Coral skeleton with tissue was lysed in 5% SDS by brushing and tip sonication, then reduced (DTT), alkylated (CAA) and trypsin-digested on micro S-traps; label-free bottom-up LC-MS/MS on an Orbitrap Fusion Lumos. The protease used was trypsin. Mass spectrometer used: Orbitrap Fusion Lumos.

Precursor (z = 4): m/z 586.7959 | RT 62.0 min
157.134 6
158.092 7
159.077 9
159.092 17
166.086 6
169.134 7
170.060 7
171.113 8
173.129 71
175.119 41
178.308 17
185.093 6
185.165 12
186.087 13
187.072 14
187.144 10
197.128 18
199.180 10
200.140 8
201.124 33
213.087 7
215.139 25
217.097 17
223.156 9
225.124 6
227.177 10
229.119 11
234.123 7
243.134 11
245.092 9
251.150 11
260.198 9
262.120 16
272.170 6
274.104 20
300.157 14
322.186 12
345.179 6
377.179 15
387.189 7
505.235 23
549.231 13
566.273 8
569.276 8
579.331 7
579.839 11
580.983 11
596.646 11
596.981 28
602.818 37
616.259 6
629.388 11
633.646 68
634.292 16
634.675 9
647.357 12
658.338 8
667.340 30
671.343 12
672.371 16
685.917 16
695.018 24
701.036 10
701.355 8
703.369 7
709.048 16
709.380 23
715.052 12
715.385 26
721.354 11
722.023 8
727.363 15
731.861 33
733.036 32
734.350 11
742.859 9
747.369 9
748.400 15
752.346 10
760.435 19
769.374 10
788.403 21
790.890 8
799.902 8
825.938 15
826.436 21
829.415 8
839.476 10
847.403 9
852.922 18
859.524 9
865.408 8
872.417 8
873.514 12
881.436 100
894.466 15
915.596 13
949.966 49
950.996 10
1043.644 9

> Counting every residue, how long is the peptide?
Peptide length = 20 residues.

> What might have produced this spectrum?
FNALHGELEESRTLLEQSDR 99%

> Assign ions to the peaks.
- y1-NH3, 158.092
- int. GE-CO, 159.077
- y1, 175.119
- int. NA, 186.087
- int. GE, 187.072
- int. TL-CO, 187.144
- int. TL-H2O, 197.128
- int. LL-CO, 199.180
- int. TL, 215.139
- int. LH-CO, 223.156
- int. EL-H2O, 225.124
- int. LL, 227.177
- a2, 234.123
- int. EL, 243.134
- b2-NH3, 245.092
- int. LH, 251.150
- b2, 262.120
- int. GEL, 300.157
- int. ALH, 322.186
- y3, 377.179
- y4, 505.235
- b5-NH3, 566.273
- y10++, 602.818
- y16+++, 633.646
- y11-H2O++, 658.338
- y11++, 667.340
- y17+++, 671.343
- y18+++, 695.018
- y12++, 731.861
- y19+++, 733.036
- b13-NH3++, 734.350
- b13++, 742.859
- y6, 747.369
- b7-NH3, 752.346
- b7, 769.374
- y13++, 788.403
- b14-NH3++, 790.890
- y14++, 852.922
- y15++, 881.436
- y16++, 949.966

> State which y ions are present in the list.
y1, y3, y4, y6, y10, y11, y12, y13, y14, y15, y16, y17, y18 and y19.